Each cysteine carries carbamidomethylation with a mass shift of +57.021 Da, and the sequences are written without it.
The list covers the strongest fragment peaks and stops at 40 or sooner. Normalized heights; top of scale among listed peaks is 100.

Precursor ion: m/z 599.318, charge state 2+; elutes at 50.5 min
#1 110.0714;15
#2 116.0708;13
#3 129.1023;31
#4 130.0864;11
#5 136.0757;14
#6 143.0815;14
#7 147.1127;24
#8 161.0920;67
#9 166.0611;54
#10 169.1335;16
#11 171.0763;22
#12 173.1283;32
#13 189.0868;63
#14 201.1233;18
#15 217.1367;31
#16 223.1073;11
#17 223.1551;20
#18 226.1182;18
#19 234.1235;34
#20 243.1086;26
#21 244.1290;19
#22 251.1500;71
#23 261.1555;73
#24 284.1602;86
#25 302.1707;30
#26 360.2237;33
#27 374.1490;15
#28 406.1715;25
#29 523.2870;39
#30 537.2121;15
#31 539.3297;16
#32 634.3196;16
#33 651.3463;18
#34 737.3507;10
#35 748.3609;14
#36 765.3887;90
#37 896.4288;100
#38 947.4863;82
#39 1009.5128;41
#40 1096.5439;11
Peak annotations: y1+ +K = 147.1127 | y7+ = 737.3507 | y9+ +PL = 947.4863 | b2+ +IH = 251.1500 | y1-H2O+ = 129.1023 | y1-NH3+ = 130.0864 | a2+ = 223.1551 | imm H = 110.0714
Interpretation: IHPLATESAMK - fair, 75%
Observed mass: 1196.621 Da

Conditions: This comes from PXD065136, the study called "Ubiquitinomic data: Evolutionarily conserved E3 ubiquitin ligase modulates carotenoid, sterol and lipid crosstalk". Sample species: Phaffia rhodozyma. Recorded for this sample: strain: CBS 6938; genotype: wild type; material: cells; time: 12 h culture; extract: K-ε-GG ubiquitin remnant peptide enrichment. Protease: trypsin. The fragmentation method was HCD, and the measurements were made on Q Exactive HF-X.